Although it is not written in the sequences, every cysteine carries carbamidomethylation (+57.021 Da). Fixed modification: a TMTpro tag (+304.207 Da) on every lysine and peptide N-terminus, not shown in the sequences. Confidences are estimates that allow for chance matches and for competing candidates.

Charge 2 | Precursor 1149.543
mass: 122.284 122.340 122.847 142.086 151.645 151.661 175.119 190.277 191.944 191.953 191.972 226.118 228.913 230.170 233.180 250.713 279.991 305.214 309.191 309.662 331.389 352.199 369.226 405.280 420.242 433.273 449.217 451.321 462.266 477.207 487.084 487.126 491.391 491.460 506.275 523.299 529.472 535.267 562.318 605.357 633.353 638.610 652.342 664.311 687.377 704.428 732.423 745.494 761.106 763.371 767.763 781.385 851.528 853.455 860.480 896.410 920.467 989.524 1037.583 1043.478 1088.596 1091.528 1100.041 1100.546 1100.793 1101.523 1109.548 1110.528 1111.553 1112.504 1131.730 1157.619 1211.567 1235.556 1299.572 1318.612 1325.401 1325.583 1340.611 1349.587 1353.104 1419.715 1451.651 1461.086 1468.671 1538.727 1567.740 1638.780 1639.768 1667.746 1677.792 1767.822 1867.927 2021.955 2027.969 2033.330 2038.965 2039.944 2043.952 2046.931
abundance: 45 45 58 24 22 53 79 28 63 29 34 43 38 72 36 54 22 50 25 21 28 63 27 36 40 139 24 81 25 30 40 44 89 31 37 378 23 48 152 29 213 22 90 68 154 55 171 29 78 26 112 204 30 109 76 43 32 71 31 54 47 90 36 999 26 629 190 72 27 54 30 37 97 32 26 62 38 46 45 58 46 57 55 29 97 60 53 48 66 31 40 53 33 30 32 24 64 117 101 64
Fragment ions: 175.119 = y1 +R | 369.226 = y3 +PP | 523.299 = y5 +PG | 652.342 = y6 +E | 781.385 = y7 +E | 896.410 = y8 +D | 1043.478 = y9 +F | 433.273 = b1 +Q | 562.318 = b2 +E | 633.353 = b3 +A | 732.423 = b4 +V | 860.480 = b5 +Q | 989.524 = b6 +E | 1088.596 = b7 +V | 352.199 = y3-NH3 | 506.275 = y5-NH3 | 763.371 = y7-H2O | 1112.504 = y10-H3PO4 | 1211.567 = y11-H3PO4 | 1340.611 = y12-H3PO4 | 1468.671 = y13-H3PO4 | 1567.740 = y14-H3PO4 | 1638.780 = y15-H3PO4 | 1767.822 = y16-H3PO4 | 1157.619 = b8-H3PO4 | 1419.715 = b10-H3PO4 | 1677.792 = b12-H3PO4 | 405.280 = a1 | 605.357 = a3 | 704.428 = a4 | 1100.546 = precursor-H3PO4²⁺ | 305.214 = whole tag
Peptide matches:
- QEAVQEVS[+79.9663]FDEEPGPPR (0.99)
Calculated mass: 2297.0538 Da
Intensity explained: 48%
Backbone bonds with an ion: 14 of 16
Protein match: Microtubule-associated serine/threonine-protein kinase 3 (Mast3, Q3U214)
Organism: Mus musculus
Order not fixed by the main ion series: P13-G14

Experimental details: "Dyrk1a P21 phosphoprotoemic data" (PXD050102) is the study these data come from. The sample material stems from Mus musculus. Experimental condition: material: whole brain; time: postnatal day 21; extract: phosphopeptide immunoaffinity enrichment. Proteins were cut into peptides with trypsin. Spectra were recorded on Orbitrap Fusion using HCD fragmentation.